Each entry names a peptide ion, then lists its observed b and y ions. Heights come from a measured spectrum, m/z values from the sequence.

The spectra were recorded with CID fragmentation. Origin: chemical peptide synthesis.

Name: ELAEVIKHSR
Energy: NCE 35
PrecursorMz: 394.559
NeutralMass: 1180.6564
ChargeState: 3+
mz_values: [131.5791, 175.1190, 200.1086, 243.1339, 262.1510, 264.1561, 314.1711, 320.6981, 370.2323, 392.2342, 399.2099, 434.7536, 443.2137, 470.2722, 504.2797, 526.8142, 527.3049, 542.2820, 640.3889, 655.3661, 783.4611]
intensity_values: [1, 21, 77, 43, 67, 154, 524, 369, 1000, 6, 129, 482, 8, 918, 18, 40, 40, 11, 3, 4, 1]
label: ["y2++", "y1", "y3++", "b2", "y2", "y4++", "b3", "y5++", "y6++", "b7++", "y3", "y7++", "b4", "y8++", "b9++", "y9++", "y4", "b5", "y5", "b6", "b7"]

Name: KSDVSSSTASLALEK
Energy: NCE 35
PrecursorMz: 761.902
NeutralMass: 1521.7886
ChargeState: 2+
mz_values: [216.1343, 276.1554, 331.1612, 346.1665, 366.2185, 389.2395, 430.2296, 432.2089, 460.2584, 460.2766, 503.7744, 517.2617, 532.2669, 547.2904, 567.7855, 573.3607, 604.2937, 624.3275, 654.3381, 660.3926, 688.8488, 691.3257, 697.8541, 731.4298, 792.3734, 832.4775, 863.4105, 919.5095, 950.4425, 1006.5415, 1063.5266, 1093.5735, 1134.5637, 1192.6420, 1247.6478, 1307.6689, 1376.6903, 1394.7009]
intensity_values: [24, 158, 136, 5, 6, 192, 144, 5, 225, 225, 37, 65, 18, 18, 97, 117, 93, 63, 47, 278, 62, 96, 71, 268, 69, 247, 113, 300, 84, 477, 167, 1000, 338, 361, 325, 223, 303, 588]
label: ["b2", "y2", "b3", "b7++", "y7++", "y3", "b4", "b9++", "y9++", "y4", "y10++", "b5", "b11++", "y11++", "b12++", "y5", "b6", "b13++", "y13++", "y6", "b14++", "b7", "y14++", "y7", "b8", "y8", "b9", "y9", "b10", "y10", "b11", "y11", "b12", "y12", "b13", "y13", "b14", "y14"]

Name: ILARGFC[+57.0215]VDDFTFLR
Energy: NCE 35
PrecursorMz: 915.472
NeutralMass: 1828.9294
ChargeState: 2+
mz_values: [288.2030, 298.2125, 435.2714, 454.3136, 457.2243, 459.2549, 511.3351, 536.3191, 574.2819, 586.7739, 658.4035, 660.3081, 683.3875, 688.8188, 698.3399, 766.8694, 771.8741, 798.4145, 802.3879, 818.4341, 828.4161, 858.9299, 917.5026, 1012.5098, 1032.5295, 1147.5564, 1172.5405, 1294.6249, 1319.6089, 1376.6304, 1395.6726, 1532.7314, 1542.7410, 1603.7686, 1655.8251]
intensity_values: [8, 4, 22, 57, 4, 5, 14, 37, 11, 6, 35, 9, 929, 6, 19, 20, 16, 713, 50, 44, 18, 27, 4, 59, 766, 1000, 95, 45, 39, 222, 41, 3, 49, 3, 89]
label: ["y2", "b3", "y3", "b4", "y7++", "b8++", "b5", "y4", "b10++", "y9++", "b6", "y10++", "y5", "y11++", "b12++", "y12++", "b13++", "y6", "y13++", "b7", "b14++", "y14++", "b8", "y8", "b9", "b10", "y9", "b11", "y10", "y11", "b12", "y12", "b13", "y13", "b14"]

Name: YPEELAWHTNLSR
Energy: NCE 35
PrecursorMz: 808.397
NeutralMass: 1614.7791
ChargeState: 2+
mz_values: [261.1234, 262.1510, 364.1959, 375.2350, 390.1660, 457.2356, 489.2780, 492.7541, 519.2086, 549.2961, 564.2615, 590.3256, 613.8174, 621.2829, 632.2926, 678.3387, 703.3297, 721.3409, 726.8651, 727.3846, 889.4091, 913.4639, 984.5010, 1026.4680, 1097.5851, 1127.5156, 1226.6277, 1241.5586, 1354.6426, 1355.6703, 1441.6747, 1452.7230]
intensity_values: [24, 25, 7, 24, 39, 16, 94, 17, 81, 28, 4, 312, 42, 6, 73, 91, 132, 6, 212, 1000, 97, 631, 499, 142, 202, 46, 126, 21, 38, 107, 25, 6]
label: ["b2", "y2", "y6++", "y3", "b3", "y7++", "y4", "y8++", "b4", "y9++", "b9++", "y5", "y10++", "b10++", "b5", "y11++", "b6", "b12++", "y12++", "y6", "b7", "y7", "y8", "b8", "y9", "b9", "y10", "b10", "b11", "y11", "b12", "y12"]